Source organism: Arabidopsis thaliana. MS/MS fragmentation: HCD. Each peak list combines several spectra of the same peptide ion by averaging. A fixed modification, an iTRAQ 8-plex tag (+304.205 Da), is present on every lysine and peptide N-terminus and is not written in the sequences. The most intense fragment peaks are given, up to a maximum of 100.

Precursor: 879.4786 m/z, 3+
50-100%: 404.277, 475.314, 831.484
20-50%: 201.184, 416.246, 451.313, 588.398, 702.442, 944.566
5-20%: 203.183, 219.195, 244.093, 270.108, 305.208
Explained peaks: 451.31 [y1 +K], 404.28 [b1 +V], 475.31 [b2 +A], 588.40 [b3 +I], 702.44 [b4 +N], 831.48 [b5 +E], 944.57 [b6 +I], 244.09 [internal-NE], 305.21 [whole tag]
Best candidate: VAINEIAESIMAFNTNYK
ID confidence: fairly high
Mods: only the fixed ones | Monoisotopic mass: 2635.4141 Da | Cleavages seen: 7 of 17 | From protein: Probable mitochondrial-processing peptidase subunit beta, mitochondrial (MPPbeta, Q42290)